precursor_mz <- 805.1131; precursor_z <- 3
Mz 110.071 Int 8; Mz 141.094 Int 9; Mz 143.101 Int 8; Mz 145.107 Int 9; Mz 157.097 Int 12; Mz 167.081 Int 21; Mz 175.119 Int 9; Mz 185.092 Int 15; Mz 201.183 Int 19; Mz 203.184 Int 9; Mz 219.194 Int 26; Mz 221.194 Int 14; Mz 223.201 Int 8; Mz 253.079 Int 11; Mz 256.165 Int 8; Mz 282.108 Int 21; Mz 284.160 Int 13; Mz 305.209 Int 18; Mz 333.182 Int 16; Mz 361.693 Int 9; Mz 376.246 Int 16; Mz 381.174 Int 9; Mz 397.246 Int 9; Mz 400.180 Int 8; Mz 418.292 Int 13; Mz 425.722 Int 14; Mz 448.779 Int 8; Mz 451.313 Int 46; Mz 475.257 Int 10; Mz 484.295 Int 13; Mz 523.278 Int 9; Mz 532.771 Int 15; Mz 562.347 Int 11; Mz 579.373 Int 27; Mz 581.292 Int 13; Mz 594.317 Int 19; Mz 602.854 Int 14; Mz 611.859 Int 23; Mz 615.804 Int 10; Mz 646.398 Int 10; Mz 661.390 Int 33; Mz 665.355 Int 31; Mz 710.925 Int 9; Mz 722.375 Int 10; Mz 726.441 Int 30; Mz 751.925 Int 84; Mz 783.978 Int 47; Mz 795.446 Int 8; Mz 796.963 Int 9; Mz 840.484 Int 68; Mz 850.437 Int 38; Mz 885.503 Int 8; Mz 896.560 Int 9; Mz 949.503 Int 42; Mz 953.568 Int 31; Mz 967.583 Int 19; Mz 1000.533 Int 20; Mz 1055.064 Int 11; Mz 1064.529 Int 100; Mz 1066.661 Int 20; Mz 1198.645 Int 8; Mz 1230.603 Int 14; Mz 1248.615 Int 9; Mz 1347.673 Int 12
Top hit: (+304.21)-AM(+15.99)AAGQVDPSVLINFQK(+304.21) (confidence 99%)
Cleavages seen: 15 of 16
Protein match: Uncharacterized protein (PHATRDRAFT_49642, B7GBB3)
Organism: Phaeodactylum tricornutum
Identified fragments: y1 at 451.313, y2 at 579.373, y3 at 726.441, y4 at 840.484, y5 at 953.568, y6 at 1066.661, b1 at 376.246, b2 at 523.278, b3 at 594.317, b4 at 665.355, b5 at 722.375, b6 at 850.437, b7 at 949.503, b8 at 1064.529, b10 at 1248.615, b11 at 1347.673, y2-NH3 at 562.347, b7-CH4SO at 885.503, b8-CH4SO at 1000.533, b10-H2O at 1230.603, int(PS-CO) at 157.097, int(PS-H2O) at 167.081, int(PS) at 185.092, int(PSV) at 284.160, int(GQVD) at 400.180, tag ion at 305.209

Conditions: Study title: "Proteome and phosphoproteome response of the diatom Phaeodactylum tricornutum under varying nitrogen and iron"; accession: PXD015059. Origin (species): Phaeodactylum tricornutum. The sample: material: cells. Peptides were generated by digestion with trypsin. The instrument in this experiment was LTQ Orbitrap Velos.